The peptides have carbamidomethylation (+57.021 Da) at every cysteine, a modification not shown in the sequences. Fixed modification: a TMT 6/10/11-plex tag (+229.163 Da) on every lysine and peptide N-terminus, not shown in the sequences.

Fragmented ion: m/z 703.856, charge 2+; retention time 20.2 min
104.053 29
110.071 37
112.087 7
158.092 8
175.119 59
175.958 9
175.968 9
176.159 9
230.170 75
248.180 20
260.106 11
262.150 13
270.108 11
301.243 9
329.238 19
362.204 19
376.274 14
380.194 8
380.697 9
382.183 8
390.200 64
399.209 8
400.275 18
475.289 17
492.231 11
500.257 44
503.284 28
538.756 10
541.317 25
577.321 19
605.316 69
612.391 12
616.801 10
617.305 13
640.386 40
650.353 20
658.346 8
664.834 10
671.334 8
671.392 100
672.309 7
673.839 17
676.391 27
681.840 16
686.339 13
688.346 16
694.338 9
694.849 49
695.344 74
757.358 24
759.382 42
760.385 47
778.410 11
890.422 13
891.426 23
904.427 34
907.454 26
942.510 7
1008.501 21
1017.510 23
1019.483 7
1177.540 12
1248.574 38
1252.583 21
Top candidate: CIFGAETHSR [secure]
Modifications: only the fixed ones | Monoisotopic mass: 1405.6975 Da | Bonds covered: 8 of 9 | Protein's organism: Oceanidesulfovibrio marinus | Order not shown by the fragments: G4-A5
Peak identities: 230.170 whole tag, 695.344 precursor-17^2, 390.200 b1, 175.119 y1, 694.849 precursor-18^2, 500.257 y4, 110.071 H immonium, 904.427 y8, 503.284 b2, 907.454 b6, 757.358 y7, 1017.510 y9, 1008.501 b7, 650.353 b3, 362.204 a1, 475.289 a2, 262.150 y2, 617.305 b9^2 13C, 778.410 b5, 616.801 b9^2, 158.092 y1-17, 382.183 y3-17, 399.209 y3, 112.087 R-17 immonium

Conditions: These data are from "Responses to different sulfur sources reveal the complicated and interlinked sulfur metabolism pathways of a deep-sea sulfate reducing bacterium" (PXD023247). The sample material stems from Oceanidesulfovibrio marinus. Cells lysed by sonication in 8 M urea; reduced, alkylated, trypsin digested; TMT labelled, pooled; high-pH reverse-phase fractionation; nanoLC-MS/MS on Q Exactive Plus, NSI positive mode, data-dependent acquisition. Sample conditions: run type: fraction series; strain: CS1; material: cells. Cleavage enzyme: trypsin. Acquisition details: instrument Q Exactive Plus, fragmentation HCD.